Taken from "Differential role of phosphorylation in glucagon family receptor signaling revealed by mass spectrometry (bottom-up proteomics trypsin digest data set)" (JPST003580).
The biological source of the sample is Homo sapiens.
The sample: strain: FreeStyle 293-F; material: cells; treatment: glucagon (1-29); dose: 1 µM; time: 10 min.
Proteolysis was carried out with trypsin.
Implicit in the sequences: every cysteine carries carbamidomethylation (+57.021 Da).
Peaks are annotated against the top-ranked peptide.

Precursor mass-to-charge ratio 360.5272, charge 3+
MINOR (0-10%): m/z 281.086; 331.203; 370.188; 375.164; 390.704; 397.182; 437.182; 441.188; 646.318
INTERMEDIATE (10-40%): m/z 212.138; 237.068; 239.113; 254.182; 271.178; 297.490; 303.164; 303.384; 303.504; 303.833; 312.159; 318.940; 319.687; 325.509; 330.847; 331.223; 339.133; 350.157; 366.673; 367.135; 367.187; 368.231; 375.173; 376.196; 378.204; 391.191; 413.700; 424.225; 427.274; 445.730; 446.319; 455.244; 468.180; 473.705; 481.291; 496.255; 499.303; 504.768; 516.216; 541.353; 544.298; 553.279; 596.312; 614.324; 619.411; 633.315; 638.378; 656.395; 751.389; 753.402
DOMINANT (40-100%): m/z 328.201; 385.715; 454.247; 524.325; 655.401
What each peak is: {"y2": 331.223, "y4": 541.353, "y4^2": 271.178, "y5": 655.401, "y5^2": 328.201, "y6^2": 385.715, "y7^2": 454.247, "y7^3": 303.164, "y8^2": 504.768, "y3-NH3": 427.274, "y4-NH3": 524.325, "y5-NH3": 638.378, "y5-NH3^2": 319.687, "y6-NH3": 753.402, "y7-NH3^2": 445.730, "y8-NH3^2": 496.255, "b7-NH3^2": 366.673, "internal TH": 239.113, "internal HDN": 367.135, "internal THDN": 468.180}
What it could be:
* ATHDNPLRR - almost certain, 99%
Mods: none; Mass error: -3.2 ppm; Source protein: Sarcoplasmic/endoplasmic reticulum calcium ATPase 2 (ATP2A2, P16615); Protein positions: 564-572; Precursor neutral mass: 1078.560 Da; Specificity: one end was not made by the enzyme